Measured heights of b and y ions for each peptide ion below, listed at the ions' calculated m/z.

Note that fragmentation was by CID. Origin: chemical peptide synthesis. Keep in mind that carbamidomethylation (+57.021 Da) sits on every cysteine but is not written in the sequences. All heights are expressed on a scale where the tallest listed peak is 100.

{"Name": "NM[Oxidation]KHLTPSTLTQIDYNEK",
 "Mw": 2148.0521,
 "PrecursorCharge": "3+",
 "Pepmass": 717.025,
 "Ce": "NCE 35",
 "mz_values": [704.851,741.371,741.393,781.373,684.851,668.289,1010.479,909.431,620.821,798.906,553.262,880.438,880.447,640.324,562.285,513.755,390.181,390.198,505.743,1139.588,755.375,937.459,455.219,612.809,1001.981,371.189,1123.563,463.232,944.494,1224.611,925.456,1026.504,527.240,262.086,1240.635,1408.695,656.325,276.155,391.190,419.716,1018.012,320.665,570.298,277.134,1509.743,838.424,334.648,1311.643,811.917,264.123],
 "intensity_values": [100,70,70,62,61,56,51,39,36,27,27,16,16,13,11,11,10,10,9,9,8,6,6,6,6,5,5,5,4,4,3,3,3,2,2,2,2,2,2,2,1,1,1,1,1,1,1,1,1,1],
 "annotation": ["y12++","b6","b13++","y6","b12++","y5","y8","y7","b11++","b14++","y4","b15++","y15++","b5","y9++","b9++","b3","y3","y8++","b10","y13++","b16++","y7++","y10++","b17++","b6++","y9","b8++","y16++","y10","b8","b9","b4","b2","b11","y12","y11++","y2","y6++","b7++","y17++","b5++","b10++","y4++","y13","b7","y5++","y11","y14++","b4++"]}

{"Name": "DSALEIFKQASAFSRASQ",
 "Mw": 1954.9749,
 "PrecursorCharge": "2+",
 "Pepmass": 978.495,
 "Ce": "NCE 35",
 "mz_values": [920.981,1052.512,1327.675,924.453,1180.607,853.416,766.384,695.347,905.460,1032.536,1440.759,776.383,516.230,720.883,629.314,548.279,1569.802,1103.573,841.947,826.426,785.405,877.465,1190.605,904.477,664.341,1261.642,861.944,748.375,461.247,387.187,590.807,1408.711,1495.743,631.325,1809.913,1651.844,1682.886,595.806,1722.881,305.146,1753.923],
 "intensity_values": [100,97,84,75,64,54,32,29,26,25,24,23,22,17,16,13,13,13,13,12,10,7,7,7,7,6,5,5,5,4,4,4,3,1,1,1,1,1,1,1,1],
 "annotation": ["y17++","y10","y12","y9","y11","y8","y7","y6","b17++","b9","y13","b7","b5","y13++","b6","y5","y14","b10","y15++","b15++","y14++","y16++","b11","b8","y12++","b12","b16++","b14++","y4","b4","y11++","b13","b14","b12++","b17","b15","y15","b11++","b16","y3","y16"]}

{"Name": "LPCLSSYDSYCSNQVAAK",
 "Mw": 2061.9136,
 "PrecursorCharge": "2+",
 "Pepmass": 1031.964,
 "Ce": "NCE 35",
 "mz_values": [1127.515,1242.542,975.422,1579.669,877.420,936.413,1492.637,1405.605,717.389,1023.445,371.175,1040.483,1774.741,1186.509,1692.753,484.259,821.386,926.896,1346.539,1852.784,1845.778,571.291,630.357,388.255,1675.673,1916.815,516.314,658.323,1547.614,1433.571,621.775,289.187,790.338,564.261,703.306,1949.837],
 "intensity_values": [100,96,92,71,66,62,58,43,32,29,28,21,20,19,19,17,14,13,12,12,12,11,10,9,6,5,5,4,4,4,2,2,1,1,1,1],
 "annotation": ["y10","y11","y17++","y14","y8","b8","y13","y12","y7","b9","b3","y9","b15","b10","y15","b4","b7","y16++","b11","y16","b16","b5","y6","y4","b14","b17","y5","b6","b13","b12","y11++","y3","y14++","y10++","y12++","y17"]}

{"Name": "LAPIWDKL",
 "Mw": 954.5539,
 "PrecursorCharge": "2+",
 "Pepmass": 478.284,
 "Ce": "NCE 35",
 "mz_values": [386.224,771.440,185.128,561.303,824.466,412.737,421.742,395.265,674.387,581.345,375.224,696.372,260.197,282.181,842.477,281.155],
 "intensity_values": [100,24,6,3,2,2,1,1,1,1,1,1,1,1,1,1],
 "annotation": ["y6++","y6","b2","y4","b7","b7++","y7++","b4","y5","b5","y3","b6","y2","b3","y7","y4++"]}

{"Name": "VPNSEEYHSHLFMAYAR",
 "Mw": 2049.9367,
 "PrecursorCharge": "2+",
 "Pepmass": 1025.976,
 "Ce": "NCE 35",
 "mz_values": [1095.540,1008.508,976.441,1232.599,927.915,871.449,1395.663,758.365,956.411,1293.586,1524.705,611.297,1642.732,1571.695,1440.654,1180.502,1043.443,480.257,819.352,827.378,938.920,762.856,1854.823,409.219,1805.795,1740.780,1876.832,821.870,656.289,903.401,698.335,1653.748,527.246,786.351,398.203,616.803,522.225,311.171,647.297],
 "intensity_values": [100,76,70,63,58,48,40,38,33,28,22,16,15,14,12,11,9,9,8,8,8,8,7,7,7,7,6,4,4,4,4,3,3,2,1,1,1,1,1],
 "annotation": ["y9","y8","y16++","y10","y15++","y7","y11","y6","b8","b11","y12","y5","b14","b13","b12","b10","b9","y4","b7","y13++","b16++","y12++","y15","y3","b15","y14","b16","b14++","b6","b15++","y11++","y13","b5","b13++","b4","y10++","b9++","b3","b11++"]}

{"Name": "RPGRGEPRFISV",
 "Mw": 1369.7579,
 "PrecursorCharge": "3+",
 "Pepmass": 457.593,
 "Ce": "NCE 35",
 "mz_values": [607.836,718.425,234.146,205.118,254.161,559.309,583.831,904.489,262.656,375.704,311.183,311.190,527.289,359.716,621.372,530.799,653.348,465.271,847.467,524.305,467.284,906.502,750.401,1117.611,156.095,453.754,1060.590,1214.664,1053.570],
 "intensity_values": [100,80,16,15,13,12,7,6,5,5,4,4,3,3,2,2,1,1,1,1,1,1,1,1,1,1,1,1,1],
 "annotation": ["y11++","y6","b4++","y2","b2","y10++","b10++","y8","b5++","b7++","b3","y5++","b9++","y6++","y5","y9++","b6","y4","y7","b5","b4","b8","b7","y10","b3++","b8++","y9","y11","b9"]}

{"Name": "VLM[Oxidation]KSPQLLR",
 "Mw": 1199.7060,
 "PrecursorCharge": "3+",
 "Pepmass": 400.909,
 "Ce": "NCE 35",
 "mz_values": [494.784,551.326,213.160,421.266,175.119,313.703,288.165,288.203,713.430,626.398,488.290,360.195,357.219,575.322,201.147,457.262,529.346,336.691,672.375,841.525,265.176,800.433,401.287],
 "intensity_values": [100,14,8,7,4,4,2,2,2,1,1,1,1,1,1,1,1,1,1,1,1,1,1],
 "annotation": ["y8++","y9++","b2","y7++","y1","y5++","b5++","y2","y6","y5","b4","b3","y6++","b5","y3++","b8++","y4","b6++","b6","y7","y4++","b7","y3"]}

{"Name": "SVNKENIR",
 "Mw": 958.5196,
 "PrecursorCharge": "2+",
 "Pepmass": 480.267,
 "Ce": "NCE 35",
 "mz_values": [387.217,531.289,773.426,659.383,402.246,175.119,187.108,436.751,785.415,330.195,429.246,558.288,301.151,288.203,672.331,393.211,266.148,336.669,215.126,279.648,872.495],
 "intensity_values": [100,75,72,38,30,17,14,13,11,8,7,7,6,5,3,3,1,1,1,1,1],
 "annotation": ["y6++","y4","y6","y5","y3","y1","b2","y7++","b7","y5++","b4","b5","b3","y2","b6","b7++","y4++","b6++","b4++","b5++","y7"]}

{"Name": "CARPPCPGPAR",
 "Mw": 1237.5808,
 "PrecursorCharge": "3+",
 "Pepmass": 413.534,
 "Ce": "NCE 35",
 "mz_values": [497.223,497.283,371.660,504.264,249.145,388.176,400.230,343.209,742.312,539.782,485.229,291.644,426.213,448.697,175.119,232.075,420.186,243.118,246.156,657.314,329.160,754.366,172.108,839.365,851.419,896.387],
 "intensity_values": [100,100,78,28,20,16,13,10,9,9,9,8,6,6,5,3,2,2,1,1,1,1,1,1,1,1],
 "annotation": ["b9++","y5","b6++","y9++","y5++","b3","y4","y3","b6","y10++","b4","b5++","y8++","b8++","y1","b2","b7++","b4++","y2","y6","y6++","y7","y3++","b7","y8","b8"]}

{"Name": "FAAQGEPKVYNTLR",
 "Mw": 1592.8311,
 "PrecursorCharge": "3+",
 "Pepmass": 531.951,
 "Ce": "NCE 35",
 "mz_values": [688.370,588.822,723.889,495.790,652.852,219.113,175.119,418.208,666.357,560.311,464.748,604.273,503.294,290.150,475.230,701.325,765.425,389.251,546.280,447.264,829.420,288.203,383.216,415.214,333.682,603.301,990.573,252.150,893.520,928.489,1091.552],
 "intensity_values": [100,36,19,16,12,11,5,3,3,3,3,2,2,2,2,1,1,1,1,1,1,1,1,1,1,1,1,1,1,1,1],
 "annotation": ["y12++","y10++","y13++","y8++","y11++","b2","y1","b4","y5","y9++","b9++","b6","y4","b3","b5","b7","y6","y3","b10++","y7++","b8","y2","y6++","b8++","y5++","b11++","y8","y4++","y7","b9","b10"]}

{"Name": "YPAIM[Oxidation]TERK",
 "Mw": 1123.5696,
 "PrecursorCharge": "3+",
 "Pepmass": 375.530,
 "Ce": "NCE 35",
 "mz_values": [481.260,432.734,147.113,261.123,489.739,397.215,340.673,303.214,332.160,152.111,533.304,445.245,432.257,680.340,267.156,822.370,793.424,592.280,693.328,864.461],
 "intensity_values": [100,25,6,4,3,3,2,2,2,1,1,1,1,1,1,1,1,1,1,1],
 "annotation": ["y8++","y7++","y1","b2","b8++","y6++","y5++","y2","b3","y2++","y4","b4","y3","y5","y4++","b7","y6","b5","b6","y7"]}

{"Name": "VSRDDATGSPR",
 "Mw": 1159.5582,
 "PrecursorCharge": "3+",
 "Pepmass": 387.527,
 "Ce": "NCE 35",
 "mz_values": [416.225,373.177,259.140,644.300,517.273,359.204,322.654,343.209,272.172,401.688,352.172,175.119,487.736,294.659,409.686,573.263,287.135,745.348,588.310,493.731,208.616,229.622,458.236,180.106,187.108],
 "intensity_values": [100,66,42,38,36,30,23,22,16,16,13,13,11,9,8,8,8,5,5,5,4,3,3,1,1],
 "annotation": ["y4","b7++","y5++","b6","y5","y3","b6++","b3","y2","b8++","y7++","y1","y9++","y6++","y8++","b5","b5++","b7","y6","b10++","y4++","b4++","b4","y3++","b2"]}